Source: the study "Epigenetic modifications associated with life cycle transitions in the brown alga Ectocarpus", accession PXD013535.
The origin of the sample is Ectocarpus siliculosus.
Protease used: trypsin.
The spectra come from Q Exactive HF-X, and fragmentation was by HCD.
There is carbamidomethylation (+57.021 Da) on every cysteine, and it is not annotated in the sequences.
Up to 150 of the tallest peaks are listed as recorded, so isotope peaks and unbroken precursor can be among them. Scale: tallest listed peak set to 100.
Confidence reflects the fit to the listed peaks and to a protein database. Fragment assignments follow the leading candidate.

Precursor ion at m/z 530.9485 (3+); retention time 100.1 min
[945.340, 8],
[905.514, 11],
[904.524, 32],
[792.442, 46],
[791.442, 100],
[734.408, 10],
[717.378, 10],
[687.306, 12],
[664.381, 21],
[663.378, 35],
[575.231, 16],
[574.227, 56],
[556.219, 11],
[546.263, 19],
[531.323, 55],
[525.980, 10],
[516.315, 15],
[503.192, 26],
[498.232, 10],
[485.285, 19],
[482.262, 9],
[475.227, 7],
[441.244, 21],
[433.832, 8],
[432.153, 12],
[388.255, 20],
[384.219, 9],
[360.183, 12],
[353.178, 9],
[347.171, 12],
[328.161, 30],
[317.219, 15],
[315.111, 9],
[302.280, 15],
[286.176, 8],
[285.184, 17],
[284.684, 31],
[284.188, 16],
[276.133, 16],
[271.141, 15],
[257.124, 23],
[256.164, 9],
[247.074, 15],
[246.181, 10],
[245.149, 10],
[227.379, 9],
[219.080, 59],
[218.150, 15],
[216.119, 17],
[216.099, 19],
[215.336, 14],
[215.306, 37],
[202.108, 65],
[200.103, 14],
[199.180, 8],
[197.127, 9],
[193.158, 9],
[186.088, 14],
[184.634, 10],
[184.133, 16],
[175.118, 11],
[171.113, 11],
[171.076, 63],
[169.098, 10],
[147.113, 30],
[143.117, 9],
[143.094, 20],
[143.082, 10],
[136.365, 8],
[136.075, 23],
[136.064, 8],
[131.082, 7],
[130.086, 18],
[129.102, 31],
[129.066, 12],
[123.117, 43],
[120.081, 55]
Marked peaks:
- y1+ +K, 147.113
- y2+ +V, 246.181
- y3+ +A, 317.219
- y4+ +A, 388.255
- y5+ +Q, 516.315
- y6+ +F, 663.378
- y7+ +A, 734.408
- y8+ +G, 791.442
- y9+ +L, 904.524
- b2+ +DM, 247.074
- b5+ +GGA, 432.153
- b6+ +A, 503.192
- b7+ +A, 574.227
- b8+ +I, 687.306
- y1-H2O+, 129.102
- y1-NH3+, 130.086
- b7-H2O+, 556.219
- a2+, 219.080
- int(GGA), 186.088
- int(GAA), 200.103
- int(AAI), 256.164
- int(GGAA), 257.124
- int(QAA), 271.141
- int(GAF), 276.133
- int(AFQ), 347.171
- immonium F, 120.081
- b7+ isotope, 575.231
- y6+ isotope, 664.381
- y8+ isotope, 792.442
What it could be: {"DMGGAAAILGAFQAAVK": "secure"}
Modified residues: none; Chemical formula: C70H115N19O21S; Calculated mass: 1589.8236 Da; Precursor error: +0.1 ppm; Explained intensity: 48%; Backbone bonds with an ion: 13 of 16; From protein: Cytosol aminopeptidase domain-containing protein (Esi_0000_0602, D8LBR4); Protein positions: 336-352; Measured neutral mass: 1589.824 Da; Stretches of unproven order: D1-M2, G3-A5